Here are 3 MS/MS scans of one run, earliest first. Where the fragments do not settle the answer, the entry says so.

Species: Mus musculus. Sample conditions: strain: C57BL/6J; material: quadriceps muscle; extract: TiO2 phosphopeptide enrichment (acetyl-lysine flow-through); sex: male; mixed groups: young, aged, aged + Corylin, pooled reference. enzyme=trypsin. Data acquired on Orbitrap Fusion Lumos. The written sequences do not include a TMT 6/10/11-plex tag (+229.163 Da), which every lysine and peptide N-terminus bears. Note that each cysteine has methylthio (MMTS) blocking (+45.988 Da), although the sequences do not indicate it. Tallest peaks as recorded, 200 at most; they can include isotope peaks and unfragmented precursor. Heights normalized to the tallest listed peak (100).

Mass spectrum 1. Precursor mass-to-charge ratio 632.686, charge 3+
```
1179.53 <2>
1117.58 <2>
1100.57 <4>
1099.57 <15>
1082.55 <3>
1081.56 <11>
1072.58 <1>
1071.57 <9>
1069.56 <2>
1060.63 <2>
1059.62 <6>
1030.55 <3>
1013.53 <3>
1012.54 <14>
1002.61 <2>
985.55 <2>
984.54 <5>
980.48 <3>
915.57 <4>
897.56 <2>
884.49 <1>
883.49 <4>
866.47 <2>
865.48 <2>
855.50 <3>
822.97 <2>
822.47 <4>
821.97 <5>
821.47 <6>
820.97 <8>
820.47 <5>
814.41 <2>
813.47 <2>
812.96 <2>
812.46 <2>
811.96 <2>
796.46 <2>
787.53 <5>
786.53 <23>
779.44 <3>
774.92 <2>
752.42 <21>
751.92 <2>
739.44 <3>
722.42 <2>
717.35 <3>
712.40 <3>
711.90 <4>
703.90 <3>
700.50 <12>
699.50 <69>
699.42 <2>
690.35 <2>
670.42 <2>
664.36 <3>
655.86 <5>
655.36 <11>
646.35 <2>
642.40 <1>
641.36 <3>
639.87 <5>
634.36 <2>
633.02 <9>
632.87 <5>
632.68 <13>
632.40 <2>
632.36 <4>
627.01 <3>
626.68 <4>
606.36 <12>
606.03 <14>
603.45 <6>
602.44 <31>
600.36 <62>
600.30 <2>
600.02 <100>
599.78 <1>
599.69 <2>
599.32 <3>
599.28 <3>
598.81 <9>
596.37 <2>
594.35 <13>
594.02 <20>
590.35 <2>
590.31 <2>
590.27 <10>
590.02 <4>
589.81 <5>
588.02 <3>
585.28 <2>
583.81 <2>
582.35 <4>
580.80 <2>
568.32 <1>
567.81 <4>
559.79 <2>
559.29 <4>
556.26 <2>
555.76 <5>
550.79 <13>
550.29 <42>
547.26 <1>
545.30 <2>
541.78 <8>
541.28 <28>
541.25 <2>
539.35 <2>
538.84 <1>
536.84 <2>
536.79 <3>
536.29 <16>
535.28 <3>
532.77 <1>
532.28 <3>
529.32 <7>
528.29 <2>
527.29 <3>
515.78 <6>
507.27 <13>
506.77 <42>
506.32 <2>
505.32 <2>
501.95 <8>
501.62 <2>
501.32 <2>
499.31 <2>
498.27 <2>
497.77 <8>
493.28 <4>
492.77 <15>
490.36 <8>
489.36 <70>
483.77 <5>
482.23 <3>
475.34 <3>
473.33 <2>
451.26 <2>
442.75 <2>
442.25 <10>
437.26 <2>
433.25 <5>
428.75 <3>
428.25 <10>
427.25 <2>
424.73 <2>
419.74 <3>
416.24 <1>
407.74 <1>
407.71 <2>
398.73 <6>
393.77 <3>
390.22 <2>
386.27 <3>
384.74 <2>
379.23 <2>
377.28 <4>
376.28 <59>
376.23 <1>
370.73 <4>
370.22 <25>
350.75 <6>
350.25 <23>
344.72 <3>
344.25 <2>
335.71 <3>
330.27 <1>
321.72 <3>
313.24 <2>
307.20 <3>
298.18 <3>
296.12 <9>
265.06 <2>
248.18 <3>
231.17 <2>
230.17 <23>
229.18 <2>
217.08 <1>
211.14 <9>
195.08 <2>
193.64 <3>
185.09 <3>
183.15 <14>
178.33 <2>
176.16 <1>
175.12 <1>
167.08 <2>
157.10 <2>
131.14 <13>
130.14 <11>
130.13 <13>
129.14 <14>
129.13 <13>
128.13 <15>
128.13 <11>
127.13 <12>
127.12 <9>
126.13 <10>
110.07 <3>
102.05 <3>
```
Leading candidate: RVAGGS(ph)GSESPLLK (98%)
Assignments: immonium E = 102.05, reporter = 126.13, reporter = 127.12, reporter = 127.13, reporter = 128.13, reporter = 128.13, reporter = 129.13, reporter = 129.14, reporter = 130.13, reporter = 130.14, reporter = 131.14, internal-SP-CO = 157.10, internal-SP-H2O = 167.08, internal-PL-CO = 183.15, internal-SP = 185.09, b1^2 = 193.64, internal-PL = 211.14, internal-SE = 217.08, cleaved tag = 230.17, cleaved tag isotope = 231.17, internal-SPL = 298.18, b4^2 = 307.20, b5^2 = 335.71, y4^2 = 350.25, y4^2 isotope = 350.75, b6-H3PO4^2 = 370.22, b6-H3PO4^2 isotope = 370.73, y1 = 376.28, y1 isotope = 377.28, b1 = 386.27, y5^2 = 393.77, b7-H3PO4^2 = 398.73, b8-H3PO4^2 = 442.25, b8-H3PO4^2 isotope = 442.75, b8-H2O^2 = 482.23, y2 = 489.36, y2 isotope = 490.36, b9-H3PO4^2 = 506.77, b9-H3PO4^2 isotope = 507.27, b3-NH3 = 539.35, b10-H3PO4^2 = 550.29, b10-H3PO4^2 isotope = 550.79, b9^2 = 555.76, b9^2 isotope = 556.26, b10-H2O^2 = 590.27, b4-NH3 = 596.37, b11-H3PO4^2 = 598.81, b10^2 = 599.28, b11-H3PO4^2 isotope = 599.32, b10^2 isotope = 599.78, precursor-H3PO4^3 = 600.02, precursor-H3PO4^3 isotope = 600.36, y3 = 602.44, y3 isotope = 603.45, precursor-H2O^3 = 626.68, precursor-H2O^3 isotope = 627.01, precursor^3 = 632.68, precursor^3 isotope = 633.02, b12-H3PO4^2 = 655.36, b12-H3PO4^2 isotope = 655.86, b5 = 670.42, y4 = 699.50, y4 isotope = 700.50, b13-H3PO4^2 = 711.90, b13-H3PO4^2 isotope = 712.40, b6-H3PO4 = 739.44, y5 = 786.53, y5 isotope = 787.53, b7-H3PO4 = 796.46, b8-H3PO4 = 883.49, b8-H3PO4 isotope = 884.49, y6-H2O = 897.56, y6 = 915.57, y7 = 1002.61, b9-H3PO4 = 1012.54, b9-H3PO4 isotope = 1013.53, y8 = 1059.62, y8 isotope = 1060.63, b10-H3PO4 = 1099.57, b10-H3PO4 isotope = 1100.57, b10-H2O = 1179.53

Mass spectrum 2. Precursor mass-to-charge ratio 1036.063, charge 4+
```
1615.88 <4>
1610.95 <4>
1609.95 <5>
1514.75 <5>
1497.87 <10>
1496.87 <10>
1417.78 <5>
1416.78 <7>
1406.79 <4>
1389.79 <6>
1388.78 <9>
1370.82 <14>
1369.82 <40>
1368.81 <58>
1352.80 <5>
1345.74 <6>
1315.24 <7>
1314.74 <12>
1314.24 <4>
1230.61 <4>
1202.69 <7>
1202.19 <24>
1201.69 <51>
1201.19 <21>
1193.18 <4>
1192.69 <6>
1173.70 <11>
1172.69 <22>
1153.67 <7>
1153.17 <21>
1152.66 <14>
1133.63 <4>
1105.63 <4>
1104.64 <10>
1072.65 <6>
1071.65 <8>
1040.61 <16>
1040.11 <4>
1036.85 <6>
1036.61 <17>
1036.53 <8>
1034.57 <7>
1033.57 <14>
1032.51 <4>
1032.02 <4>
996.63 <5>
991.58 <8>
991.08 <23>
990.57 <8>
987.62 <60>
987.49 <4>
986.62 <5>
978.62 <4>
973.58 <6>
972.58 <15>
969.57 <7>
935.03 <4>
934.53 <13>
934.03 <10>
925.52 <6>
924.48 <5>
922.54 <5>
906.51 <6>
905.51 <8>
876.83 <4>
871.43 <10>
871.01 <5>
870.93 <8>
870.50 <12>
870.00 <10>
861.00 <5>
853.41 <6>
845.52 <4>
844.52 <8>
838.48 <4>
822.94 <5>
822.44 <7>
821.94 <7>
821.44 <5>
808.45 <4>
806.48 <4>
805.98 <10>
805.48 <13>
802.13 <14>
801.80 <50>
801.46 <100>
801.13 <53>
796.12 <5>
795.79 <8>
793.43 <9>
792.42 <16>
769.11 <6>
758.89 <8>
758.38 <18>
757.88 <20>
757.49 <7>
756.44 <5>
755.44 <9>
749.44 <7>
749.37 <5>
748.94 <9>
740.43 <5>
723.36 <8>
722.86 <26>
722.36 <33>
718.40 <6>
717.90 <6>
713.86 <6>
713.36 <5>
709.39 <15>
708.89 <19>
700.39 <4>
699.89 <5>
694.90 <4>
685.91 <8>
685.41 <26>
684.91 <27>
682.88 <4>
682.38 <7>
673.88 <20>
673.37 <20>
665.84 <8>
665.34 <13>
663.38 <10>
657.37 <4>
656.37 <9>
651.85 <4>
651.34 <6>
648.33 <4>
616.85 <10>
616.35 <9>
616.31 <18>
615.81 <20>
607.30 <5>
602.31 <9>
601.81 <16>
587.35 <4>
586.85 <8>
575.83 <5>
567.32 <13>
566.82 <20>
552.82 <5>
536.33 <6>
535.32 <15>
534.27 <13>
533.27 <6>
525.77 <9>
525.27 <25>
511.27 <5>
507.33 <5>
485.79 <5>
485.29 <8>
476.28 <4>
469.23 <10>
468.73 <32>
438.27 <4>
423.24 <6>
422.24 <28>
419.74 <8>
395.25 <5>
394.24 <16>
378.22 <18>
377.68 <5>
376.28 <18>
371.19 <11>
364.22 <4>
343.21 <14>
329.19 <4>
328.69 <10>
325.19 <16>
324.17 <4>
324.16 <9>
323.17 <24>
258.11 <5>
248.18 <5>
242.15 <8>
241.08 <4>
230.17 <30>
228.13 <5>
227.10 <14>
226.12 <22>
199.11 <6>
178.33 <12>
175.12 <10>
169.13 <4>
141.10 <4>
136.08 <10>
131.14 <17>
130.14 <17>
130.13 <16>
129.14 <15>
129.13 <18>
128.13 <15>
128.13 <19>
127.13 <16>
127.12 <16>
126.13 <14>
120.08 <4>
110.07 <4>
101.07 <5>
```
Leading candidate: NRS(ph)SVTLYVNAPEPPQVLQELQPVTVQSGKPAR (55%); or NRSS(ph)VTLYVNAPEPPQVLQELQPVTVQSGKPAR (45%)
The peaks do not settle the modification site.
Assignments (best match): immonium Q = 101.07, reporter = 126.13, reporter = 127.12, reporter = 127.13, reporter = 128.13, reporter = 128.13, reporter = 129.13, reporter = 129.14, reporter = 130.13, reporter = 130.14, reporter = 131.14, immonium Y = 136.08, y1 = 175.12, internal-PE-CO = 199.11, internal-PQ = 226.12, internal-PE = 227.10, internal-QV = 228.13, cleaved tag = 230.17, b2-NH3^2 = 242.15, internal-QE = 258.11, internal-PPQ = 323.17, internal-PEP = 324.16, internal-PPQ isotope = 324.17, internal-PQV = 325.19, b4-H3PO4^2 = 328.69, b4-H3PO4^2 isotope = 329.19, y3 = 343.21, internal-LQE = 371.19, b4^2 = 377.68, b5-H3PO4^2 = 378.22, internal-PPQV = 422.24, internal-PPQV isotope = 423.24, internal-PQVL = 438.27, b6-H2O^2 = 468.73, b6-H2O^2 isotope = 469.23, b7-H3PO4^2 = 485.29, b7-H3PO4^2 isotope = 485.79, b7-H2O^2 = 525.27, b7-H2O^2 isotope = 525.77, b7^2 = 534.27, internal-PPQVL = 535.32, internal-PPQVL isotope = 536.33, b8-H3PO4^2 = 566.82, b8-H3PO4^2 isotope = 567.32, y9^2 = 586.85, y9^2 isotope = 587.35, b8^2 = 615.81, b8^2 isotope = 616.31, b9-H3PO4^2 = 616.35, b9-H3PO4^2 isotope = 616.85, internal-PEPPQV = 648.33, b4-H3PO4 = 656.37, b4-H3PO4 isotope = 657.37, internal-PPQVLQ = 663.38, b9^2 = 665.34, b9^2 isotope = 665.84, b10-H3PO4^2 = 673.37, b10-H3PO4^2 isotope = 673.88, y11^2 = 684.91, y11^2 isotope = 685.41, y11^2 2nd isotope = 685.91, b11-H3PO4^2 = 708.89, b11-H3PO4^2 isotope = 709.39, b10-H2O^2 = 713.36, b10-H2O^2 isotope = 713.86, b10^2 = 722.36, b10^2 isotope = 722.86, b10^2 2nd isotope = 723.36, y12-NH3^2 = 740.43, y12^2 = 748.94, b11-NH3^2 = 749.37, y12^2 isotope = 749.44, b5-H3PO4 = 755.44, b5-H3PO4 isotope = 756.44, y5 = 757.49, b11^2 = 757.88, b11^2 isotope = 758.38, b11^2 2nd isotope = 758.89, y20^3 = 801.13, y20^3 isotope = 801.46, y20^3 2nd isotope = 801.80, y20^3 3rd isotope = 802.13, y13^2 = 805.48, y13^2 isotope = 805.98, y13^2 2nd isotope = 806.48, b13-H3PO4^2 = 821.94, b13-H3PO4^2 isotope = 822.44, b13-H3PO4^2 2nd isotope = 822.94, y6 = 844.52, y6 isotope = 845.52, b5 = 853.41, y14-H2O^2 = 861.00, y14^2 = 870.00, y14^2 isotope = 870.50, b13^2 = 870.93, y14^2 2nd isotope = 871.01, b13^2 isotope = 871.43, y15-NH3^2 = 925.52, y15^2 = 934.03, y15^2 isotope = 934.53, y15^2 2nd isotope = 935.03, b7-H3PO4 = 969.57, y7 = 972.58, y7 isotope = 973.58, y16^2 = 990.57, b16^2 = 1032.02, y17^2 = 1040.11, y8 = 1071.65, y8 isotope = 1072.65, y19^2 = 1152.66, y19^2 isotope = 1153.17, y19^2 2nd isotope = 1153.67, y9 = 1172.69, y9 isotope = 1173.70, y20-NH3^2 = 1192.69, y20-NH3^2 isotope = 1193.18, y20^2 = 1201.19, y20^2 isotope = 1201.69, y20^2 2nd isotope = 1202.19, y20^2 3rd isotope = 1202.69, b8 = 1230.61, y22^2 = 1314.24, b10-H3PO4 = 1345.74, y11 = 1368.81, y11 isotope = 1369.82, y11 2nd isotope = 1370.82, y24^2 = 1406.79, b11-H3PO4 = 1416.78, b11-H3PO4 isotope = 1417.78, y12 = 1496.87, y12 isotope = 1497.87, b11 = 1514.75, y13 = 1609.95, y13 isotope = 1610.95

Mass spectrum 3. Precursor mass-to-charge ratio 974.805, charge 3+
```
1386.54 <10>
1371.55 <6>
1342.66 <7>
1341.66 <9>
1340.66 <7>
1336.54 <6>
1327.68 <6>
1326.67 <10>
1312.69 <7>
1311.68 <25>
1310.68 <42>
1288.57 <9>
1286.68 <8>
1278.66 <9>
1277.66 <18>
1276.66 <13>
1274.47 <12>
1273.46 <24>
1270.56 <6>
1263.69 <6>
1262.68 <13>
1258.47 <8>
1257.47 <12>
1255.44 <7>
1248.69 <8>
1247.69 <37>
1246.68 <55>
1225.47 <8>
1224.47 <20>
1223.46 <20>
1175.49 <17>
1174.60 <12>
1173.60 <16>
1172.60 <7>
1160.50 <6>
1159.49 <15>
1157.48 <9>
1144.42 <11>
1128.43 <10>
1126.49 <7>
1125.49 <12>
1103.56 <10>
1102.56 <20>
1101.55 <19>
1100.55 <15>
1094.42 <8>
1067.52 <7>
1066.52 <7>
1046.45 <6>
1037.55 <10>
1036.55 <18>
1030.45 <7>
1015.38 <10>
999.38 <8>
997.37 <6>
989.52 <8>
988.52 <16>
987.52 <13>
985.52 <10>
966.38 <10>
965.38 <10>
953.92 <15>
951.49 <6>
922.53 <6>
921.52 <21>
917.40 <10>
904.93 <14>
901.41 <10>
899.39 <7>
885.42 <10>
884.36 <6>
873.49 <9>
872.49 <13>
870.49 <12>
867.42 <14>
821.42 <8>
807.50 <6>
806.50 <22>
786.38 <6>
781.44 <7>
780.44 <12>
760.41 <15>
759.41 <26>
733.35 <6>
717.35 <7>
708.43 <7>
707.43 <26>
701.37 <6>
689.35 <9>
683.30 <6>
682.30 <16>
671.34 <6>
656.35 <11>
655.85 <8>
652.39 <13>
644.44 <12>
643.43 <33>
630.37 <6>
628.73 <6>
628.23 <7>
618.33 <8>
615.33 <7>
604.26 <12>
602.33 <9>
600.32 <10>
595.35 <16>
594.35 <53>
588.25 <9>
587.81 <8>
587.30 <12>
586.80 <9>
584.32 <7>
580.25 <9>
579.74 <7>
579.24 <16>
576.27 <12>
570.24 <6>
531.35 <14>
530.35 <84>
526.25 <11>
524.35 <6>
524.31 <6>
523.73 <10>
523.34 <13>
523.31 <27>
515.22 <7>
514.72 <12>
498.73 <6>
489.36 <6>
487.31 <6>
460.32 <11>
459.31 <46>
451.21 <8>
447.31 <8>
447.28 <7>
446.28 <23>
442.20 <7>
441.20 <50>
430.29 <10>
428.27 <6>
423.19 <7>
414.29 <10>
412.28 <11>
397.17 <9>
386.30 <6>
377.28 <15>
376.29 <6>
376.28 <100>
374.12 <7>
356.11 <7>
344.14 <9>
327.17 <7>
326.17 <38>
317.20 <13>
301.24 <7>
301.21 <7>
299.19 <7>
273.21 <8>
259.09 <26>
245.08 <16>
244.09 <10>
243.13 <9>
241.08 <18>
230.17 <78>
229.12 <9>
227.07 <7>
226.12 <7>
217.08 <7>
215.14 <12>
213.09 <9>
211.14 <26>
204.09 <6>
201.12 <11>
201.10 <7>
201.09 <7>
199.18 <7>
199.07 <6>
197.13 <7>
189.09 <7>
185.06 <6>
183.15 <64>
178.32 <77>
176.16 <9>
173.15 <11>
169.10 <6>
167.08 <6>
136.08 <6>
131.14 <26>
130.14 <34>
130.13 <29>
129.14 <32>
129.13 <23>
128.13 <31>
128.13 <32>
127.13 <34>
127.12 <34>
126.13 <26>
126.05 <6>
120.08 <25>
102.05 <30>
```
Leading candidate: SLGDMS(ph)DEELLLPIDDYLAM(ox)K (90%)
Assignments: immonium E = 102.05, reporter = 126.13, reporter = 127.12, reporter = 127.13, reporter = 128.13, reporter = 128.13, reporter = 129.13, reporter = 129.14, reporter = 130.13, reporter = 130.14, reporter = 131.14, immonium Y = 136.08, cleaved tag = 230.17, b1 = 317.20, internal-PID = 326.17, internal-PID isotope = 327.17, internal-IDD = 344.14, internal-DEE-H2O = 356.11, internal-DEE = 374.12, y1 = 376.28, y1 isotope = 377.28, b2-H2O = 412.28, b2 = 430.29, internal-PIDD = 441.20, internal-PIDD isotope = 442.20, a3 = 459.31, a3 isotope = 460.32, b3 = 487.31, y2 = 523.31, y2 isotope = 524.31, y3-CH4SO = 530.35, y3-CH4SO isotope = 531.35, b4-H2O = 584.32, y3 = 594.35, y3 isotope = 595.35, b4 = 602.33, internal-PIDDY = 604.26, y4-CH4SO = 643.43, y4-CH4SO isotope = 644.44, y9^2 = 655.85, y9^2 isotope = 656.35, y4 = 707.43, y4 isotope = 708.43, internal-PIDDYL = 717.35, y5-CH4SO = 806.50, y5-CH4SO isotope = 807.50, y5 = 870.49, y6-CH4SO = 921.52, y6-CH4SO isotope = 922.53, y6 = 985.52, y7-CH4SO = 1036.55, y7-CH4SO isotope = 1037.55, y7 = 1100.55, y7 isotope = 1101.55, y7 2nd isotope = 1102.56, y7 3rd isotope = 1103.56, y9-CH4SO = 1246.68, y9-CH4SO isotope = 1247.69, y9-CH4SO 2nd isotope = 1248.69, y9 = 1310.68, y9 isotope = 1311.68, y9 2nd isotope = 1312.69